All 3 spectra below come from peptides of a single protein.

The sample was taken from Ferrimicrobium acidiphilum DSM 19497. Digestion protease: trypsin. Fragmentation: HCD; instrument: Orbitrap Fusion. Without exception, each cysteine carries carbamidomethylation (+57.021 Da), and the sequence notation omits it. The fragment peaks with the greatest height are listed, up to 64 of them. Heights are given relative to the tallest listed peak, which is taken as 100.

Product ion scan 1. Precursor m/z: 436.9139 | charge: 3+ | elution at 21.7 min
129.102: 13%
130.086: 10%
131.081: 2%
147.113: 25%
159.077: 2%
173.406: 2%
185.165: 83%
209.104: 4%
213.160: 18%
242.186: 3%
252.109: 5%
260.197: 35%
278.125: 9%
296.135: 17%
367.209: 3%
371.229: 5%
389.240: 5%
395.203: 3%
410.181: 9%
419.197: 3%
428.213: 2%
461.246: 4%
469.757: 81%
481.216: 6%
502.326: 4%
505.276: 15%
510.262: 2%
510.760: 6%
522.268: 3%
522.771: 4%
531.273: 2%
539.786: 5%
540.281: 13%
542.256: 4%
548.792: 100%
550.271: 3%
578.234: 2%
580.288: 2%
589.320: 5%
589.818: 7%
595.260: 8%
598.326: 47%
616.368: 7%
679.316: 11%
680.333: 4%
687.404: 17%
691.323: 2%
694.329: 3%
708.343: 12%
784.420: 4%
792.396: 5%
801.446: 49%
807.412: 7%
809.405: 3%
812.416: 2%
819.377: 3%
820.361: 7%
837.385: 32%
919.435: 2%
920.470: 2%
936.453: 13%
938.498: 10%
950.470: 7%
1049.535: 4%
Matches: {"LVSAHNANLEIK": 0.99}
Labelled peaks: 548.792 is y10^2, 185.165 is a2, 469.757 is y8^2, 801.446 is y7, 598.326 is y11^2, 260.197 is y2, 147.113 is y1, 213.160 is b2, 296.135 is internal SAH, 687.404 is y6, 505.276 is y9^2, 129.102 is y1-18, 540.281 is y10-17^2, 130.086 is y1-17, 938.498 is y8, 278.125 is internal SAH-18, 410.181 is internal SAHN, 807.412 is b8, 616.368 is y5, 589.818 is y11-17^2, 252.109 is internal HN, 371.229 is b4, 389.240 is y3, 589.320 is y11-18^2, 539.786 is y10-18^2, 461.246 is y8-17^2, 1049.535 is b10, 209.104 is internal AH, 784.420 is y7-17, 502.326 is y4, 395.203 is b8-18^2, 242.186 is y2-18, 159.077 is internal SA, 131.081 is internal SA-28, 428.213 is internal ANLE

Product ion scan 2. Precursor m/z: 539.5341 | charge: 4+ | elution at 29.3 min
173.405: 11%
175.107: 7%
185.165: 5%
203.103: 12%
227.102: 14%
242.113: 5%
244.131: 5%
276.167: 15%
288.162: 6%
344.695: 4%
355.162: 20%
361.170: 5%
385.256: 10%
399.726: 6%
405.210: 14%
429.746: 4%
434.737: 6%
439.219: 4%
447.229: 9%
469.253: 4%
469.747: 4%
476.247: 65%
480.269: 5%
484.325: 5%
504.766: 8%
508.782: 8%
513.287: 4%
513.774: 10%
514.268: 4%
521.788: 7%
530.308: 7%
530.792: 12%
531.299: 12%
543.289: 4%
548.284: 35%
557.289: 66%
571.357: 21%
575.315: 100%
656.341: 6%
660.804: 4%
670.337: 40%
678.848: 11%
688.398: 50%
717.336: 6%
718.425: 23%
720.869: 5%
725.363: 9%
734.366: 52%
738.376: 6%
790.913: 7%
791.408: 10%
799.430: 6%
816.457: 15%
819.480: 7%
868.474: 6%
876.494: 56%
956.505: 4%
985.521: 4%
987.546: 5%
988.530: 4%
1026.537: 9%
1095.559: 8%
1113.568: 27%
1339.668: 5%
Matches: {"KAELAHFASASPEQIVAETR": 0.99}
Labelled peaks: 575.315 is y5, 557.289 is b11^2, 476.247 is y4, 734.366 is b14^2, 688.398 is y6, 670.337 is b13^2, 548.284 is y15^3, 1113.568 is b11, 355.162 is internal PEQ, 276.167 is y2, 816.457 is y7, 227.102 is internal PE, 405.210 is y3, 513.774 is b10^2, 791.408 is b15^2+i, 725.363 is b14-18^2, 447.229 is b13^3, 1026.537 is b10, 504.766 is b10-18^2, 1095.559 is b11-18, 521.788 is y9^2, 790.913 is b15^2, 288.162 is y5^2, 868.474 is b8, 434.737 is b8^2, 399.726 is y7-18^2, 799.430 is y7-17, 1339.668 is b13, 469.747 is b9-17^2, 469.253 is b9-18^2
Probably co-isolated: TTGTFSVPIR/2 at m/z 539.80, with 203.103 is b2, 361.170 is b4, 385.256 is y3, 484.325 is y4, 571.357 is y5, 718.425 is y6, 876.494 is y8

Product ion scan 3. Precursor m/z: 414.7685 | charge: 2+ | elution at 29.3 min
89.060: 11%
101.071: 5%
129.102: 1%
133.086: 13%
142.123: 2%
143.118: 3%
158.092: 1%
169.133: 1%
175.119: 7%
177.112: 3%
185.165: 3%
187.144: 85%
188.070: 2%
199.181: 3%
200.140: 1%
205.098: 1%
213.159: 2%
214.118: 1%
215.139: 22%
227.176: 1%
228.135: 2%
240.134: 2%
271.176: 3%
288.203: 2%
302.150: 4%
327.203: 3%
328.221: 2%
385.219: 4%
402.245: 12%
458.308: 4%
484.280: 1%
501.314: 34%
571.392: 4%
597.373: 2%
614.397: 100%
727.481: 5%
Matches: {"TLLVNLR": 0.99}
Labelled peaks: 614.397 is y5, 187.144 is a2, 501.314 is y4, 215.139 is b2, 402.245 is y3, 175.119 is y1, 727.481 is y6, 385.219 is y3-17, 185.165 is internal LV-28, 327.203 is internal LVN, 271.176 is y2-17, 199.181 is internal LL-28, 597.373 is y5-17, 288.203 is y2, 328.221 is b3, 213.159 is internal LV, 228.135 is internal NL, 200.140 is internal NL-28, 158.092 is y1-17, 214.118 is internal VN, 227.176 is internal LL

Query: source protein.
Glutamine synthetase (glnA1, A0A0D8FVU3).

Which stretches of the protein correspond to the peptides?
TLLVNLR (182-188), LVSAHNANLEIK (339-350), KAELAHFASASPEQIVAETR (430-449).

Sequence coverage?
39/452 residues (9%).